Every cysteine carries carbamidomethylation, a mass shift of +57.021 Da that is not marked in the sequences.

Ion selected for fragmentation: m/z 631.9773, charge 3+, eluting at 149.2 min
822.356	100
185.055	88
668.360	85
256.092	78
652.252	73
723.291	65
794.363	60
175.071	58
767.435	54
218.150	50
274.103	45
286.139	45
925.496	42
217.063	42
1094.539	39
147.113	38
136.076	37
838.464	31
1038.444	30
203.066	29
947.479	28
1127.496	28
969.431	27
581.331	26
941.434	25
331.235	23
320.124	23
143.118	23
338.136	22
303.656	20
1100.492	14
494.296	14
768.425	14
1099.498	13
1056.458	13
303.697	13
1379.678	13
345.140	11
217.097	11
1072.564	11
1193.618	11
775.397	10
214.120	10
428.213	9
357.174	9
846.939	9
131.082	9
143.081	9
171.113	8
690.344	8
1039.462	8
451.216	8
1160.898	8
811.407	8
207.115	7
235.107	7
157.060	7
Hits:
* DSAAAVDAVFSAVSSYLAK, carrying a sodium ion in place of a proton (+21.982 Da) at an undetermined site 90%
Protein match: DNA-binding protein HU (hup, Q9XB21)
Precursor neutral mass: 1892.910 Da
Peaks accounted for: b9 = 822.356, b2-H2O = 185.055, y6 = 668.360, b3-H2O = 256.092, b7 = 652.252, b8 = 723.291, a9 = 794.363, a2 = 175.071, y7 = 767.435, y2 = 218.150, b3 = 274.103, y9 = 925.496, y1 = 147.113, Imm-Y = 136.076, y8 = 838.464, b11-H2O = 1038.444, b2 = 203.066, b12 = 1127.496, b10 = 969.431, y5 = 581.331, a10 = 941.434, y3 = 331.235, SSY-H2O internal = 320.124, AV-CO internal = 143.118, SSY internal = 338.136, a12 iso1 = 1100.492, y4 = 494.296, a12 = 1099.498, b11 = 1056.458, y13 = 1379.678, b4 = 345.140, FS-H2O internal = 217.097, y10 = 1072.564, y15++ = 775.397, AAA internal = 214.120, AA internal = 143.081, AV internal = 171.113, y13++ = 690.344, SSYL internal = 451.216, FS internal = 235.107

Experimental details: The sample is from Streptococcus mutans serotype C. The sample: material: cytoplasmic membrane; medium: Terleckyj defined medium; genotype: wild type. Proteins were proteolysed with trypsin. Instrument = Q Exactive HF.